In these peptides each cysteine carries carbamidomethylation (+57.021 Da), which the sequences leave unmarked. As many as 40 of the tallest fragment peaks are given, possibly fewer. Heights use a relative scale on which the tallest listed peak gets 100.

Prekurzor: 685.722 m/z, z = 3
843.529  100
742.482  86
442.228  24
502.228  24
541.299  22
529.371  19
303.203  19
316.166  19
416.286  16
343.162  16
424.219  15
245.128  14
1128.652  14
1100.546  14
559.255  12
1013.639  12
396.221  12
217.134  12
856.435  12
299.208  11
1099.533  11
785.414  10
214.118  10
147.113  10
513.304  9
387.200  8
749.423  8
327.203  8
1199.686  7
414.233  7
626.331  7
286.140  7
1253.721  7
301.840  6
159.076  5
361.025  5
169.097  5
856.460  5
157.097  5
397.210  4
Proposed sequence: VGGLDVPFAADGLTGGVLLGVK
Conf.: 99%
Runners-up: nothing close
Formula: C94H155N23O28; Backbone bonds with an ion: 16 of 21; From protein: Coatomer subunit beta' (SMACR_03013, A0A8S8ZFS9); Species: Sordaria macrospora; Precursor neutral mass: 2054.144 Da; Stretches of unproven order: V1-G2, P7-F8, G15-V17, G20-V21
Fragment annotation: y1 147.113, b2 157.097, int TG 159.076, b3 214.118, int PF-CO 217.134, int PF 245.128, int GLD 286.140, a4 299.208, y3 303.203, int PFA 316.166, b4 327.203, int GGLD 343.162, int PFAA 387.200, a5 414.233, y4 416.286, b5-H2O 424.219, b5 442.228, int PFAAD 502.228, a6 513.304, y5 529.371, b6 541.299, y8 742.482, y16-NH3++ 749.423, b8 785.414, y9 843.529, b9 856.460, y11 1013.639, b12 1099.533, b12 iso1 1100.546, y12 1128.652, y13 1199.686, y14-NH3 1253.721

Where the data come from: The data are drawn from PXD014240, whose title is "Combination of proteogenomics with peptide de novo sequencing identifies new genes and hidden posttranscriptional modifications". Material from Sordaria macrospora was analysed. Recorded for this sample: strain: R19027 (wild type); genotype: wild type; genome: PRJNA391581; material: mycelium; time: 7 days; medium: BMM liquid medium; method: trypsin digestion, pH 8. Proteolytic enzyme: trypsin.